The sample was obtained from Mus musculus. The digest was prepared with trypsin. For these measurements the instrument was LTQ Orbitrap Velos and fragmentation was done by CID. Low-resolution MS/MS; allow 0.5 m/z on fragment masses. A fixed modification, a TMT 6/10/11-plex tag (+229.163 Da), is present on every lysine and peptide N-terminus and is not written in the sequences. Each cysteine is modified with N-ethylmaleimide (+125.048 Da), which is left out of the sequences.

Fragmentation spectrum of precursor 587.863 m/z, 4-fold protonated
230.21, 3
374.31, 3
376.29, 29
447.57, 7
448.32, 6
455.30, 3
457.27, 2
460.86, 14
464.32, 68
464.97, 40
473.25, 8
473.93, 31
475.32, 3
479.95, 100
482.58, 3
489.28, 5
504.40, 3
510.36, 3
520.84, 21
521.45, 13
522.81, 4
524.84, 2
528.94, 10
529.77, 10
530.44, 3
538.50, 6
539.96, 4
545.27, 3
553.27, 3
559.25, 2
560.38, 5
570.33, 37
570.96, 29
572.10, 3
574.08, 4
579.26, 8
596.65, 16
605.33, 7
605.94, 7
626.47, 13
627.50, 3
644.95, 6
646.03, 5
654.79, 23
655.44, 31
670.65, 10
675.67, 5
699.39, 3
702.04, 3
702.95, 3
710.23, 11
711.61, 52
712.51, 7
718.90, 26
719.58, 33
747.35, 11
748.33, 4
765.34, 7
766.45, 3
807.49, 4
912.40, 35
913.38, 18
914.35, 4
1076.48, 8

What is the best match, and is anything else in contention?
GIDYSFPSLVLPKPK
Probability correct: 0.99

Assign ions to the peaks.
376.29 → y1
473.25 → y2
464.32 → y4^2
520.84 → y5^2
570.33 → y6^2
670.65 → y8^2
718.90 → y9^2
479.95 → y9^3
528.94 → y10^3
765.34 → b5
912.40 → b6
605.33 → b9^2
654.79 → b10^2
711.61 → b11^2
747.35 → b5-H2O
748.33 → b5-H2O+i
766.45 → b5+i
913.38 → b6+i

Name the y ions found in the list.
y1, y2, y4, y5, y6, y8, y9 and y10.

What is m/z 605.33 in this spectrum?
m/z 605.33 = b9^2; the first 9 residues (GIDYSFPSL), charge 2+.

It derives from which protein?
MKI67 FHA domain-interacting nucleolar phosphoprotein (Nifk, Q91VE6), residues 182 to 196.